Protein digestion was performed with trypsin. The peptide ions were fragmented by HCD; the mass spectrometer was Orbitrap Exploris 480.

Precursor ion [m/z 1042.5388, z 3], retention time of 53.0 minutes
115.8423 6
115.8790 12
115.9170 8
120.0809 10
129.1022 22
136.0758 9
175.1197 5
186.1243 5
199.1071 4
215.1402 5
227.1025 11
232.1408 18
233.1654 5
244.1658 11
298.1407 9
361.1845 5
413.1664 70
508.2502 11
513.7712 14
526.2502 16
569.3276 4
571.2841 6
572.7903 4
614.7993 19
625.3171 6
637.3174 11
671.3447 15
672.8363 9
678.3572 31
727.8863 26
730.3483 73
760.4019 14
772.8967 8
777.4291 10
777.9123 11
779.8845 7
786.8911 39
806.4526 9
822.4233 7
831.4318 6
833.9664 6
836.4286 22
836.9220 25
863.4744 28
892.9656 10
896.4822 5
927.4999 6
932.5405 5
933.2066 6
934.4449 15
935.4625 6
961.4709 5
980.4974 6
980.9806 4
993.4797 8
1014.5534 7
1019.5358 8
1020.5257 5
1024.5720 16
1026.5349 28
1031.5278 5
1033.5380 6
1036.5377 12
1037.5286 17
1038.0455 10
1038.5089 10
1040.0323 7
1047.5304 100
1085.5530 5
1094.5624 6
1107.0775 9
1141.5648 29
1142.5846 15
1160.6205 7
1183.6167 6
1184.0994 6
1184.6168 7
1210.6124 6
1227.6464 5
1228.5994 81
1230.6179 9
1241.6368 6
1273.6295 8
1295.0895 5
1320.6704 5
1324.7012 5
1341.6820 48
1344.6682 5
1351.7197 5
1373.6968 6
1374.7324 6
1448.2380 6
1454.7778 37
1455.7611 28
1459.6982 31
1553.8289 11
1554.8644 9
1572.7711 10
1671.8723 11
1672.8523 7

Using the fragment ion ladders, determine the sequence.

Precursor: m/z 1042.5388; charge: 3+; neutral mass: 3124.595 Da.

In the y series, reading runs from the C-terminus and begins at water plus a proton (19.018):
y1 175.1197: +156.1019 = R
y2 232.1408: +57.0211 = G
y3 361.1845: +129.0437 = E
y4 508.2502: +147.0657 = F
y6 678.3572: +170.1070 = a gap consistent with A + V, or G + L/I
y7 806.4526: +128.0954 = K
y8 863.4744: +57.0218 = G
y9 1026.5349: +163.0605 = Y
y10 1141.5648: +115.0299 = D
y11 1228.5994: +87.0346 = S
y12 1341.6820: +113.0826 = L/I
y13 1454.7778: +113.0958 = L/I
y14 1553.8289: +99.0511 = V
Remainder from the last y ion to MH+: 1571.77 = an unread stretch

b ions in order from the N-terminus, measured from a proton (1.007):
b 760.4019: +759.3946 = an unread stretch
b 831.4318: +71.0299 = A
b 934.4449: +103.0131 = C
b 1047.5304: +113.0855 = L/I
b 1273.6295: +226.0991 = a gap consistent with E + P
b 1344.6682: +71.0387 = A
b 1459.6982: +115.0300 = D
b 1572.7711: +113.0729 = L/I

From these steps alone: [759.3946 Da]ACL[226.0991 Da]ADLVLLSDYGK[170.1070 Da]FEGR. Leu and Ile weigh the same, so both are written L.

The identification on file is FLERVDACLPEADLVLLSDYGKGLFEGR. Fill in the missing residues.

Gap 759.3946 -> FLERVD (759.392)
Gap 226.0991 -> PE (226.095)
Gap 170.1070 -> GL (170.106)
Its calculated mass is 3124.590 Da, and the precursor gives 3124.595.

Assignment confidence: secure, 99%
Fragment annotation:
175.1197 → y1
232.1408 → y2
361.1845 → y3
508.2502 → y4
678.3572 → y6
806.4526 → y7
863.4744 → y8
1026.5349 → y9
513.7712 → y9(2+)
1141.5648 → y10
571.2841 → y10(2+)
1228.5994 → y11
614.7993 → y11(2+)
1341.6820 → y12
671.3447 → y12(2+)
1454.7778 → y13
727.8863 → y13(2+)
1553.8289 → y14
777.4291 → y14(2+)
833.9664 → y15(2+)
1040.0323 → y19(2+)
1183.6167 → y22(2+)
760.4019 → b6
831.4318 → b7
934.4449 → b8
1047.5304 → b9
572.7903 → b10(2+)
1273.6295 → b11
637.3174 → b11(2+)
1344.6682 → b12
672.8363 → b12(2+)
1459.6982 → b13
730.3483 → b13(2+)
1572.7711 → b14
786.8911 → b14(2+)
1671.8723 → b15
836.4286 → b15(2+)
892.9656 → b16(2+)
1031.5278 → y19-NH3(2+)
233.1654 → a2
1019.5358 → a9
1036.5377 → parent-H2O(3+)
186.1243 → internal GK
199.1071 → internal PE-CO
227.1025 → internal PE
298.1407 → internal PEA
413.1664 → internal PEAD
526.2502 → internal PEADL
625.3171 → internal PEADLV
120.0809 → imm F
136.0758 → imm Y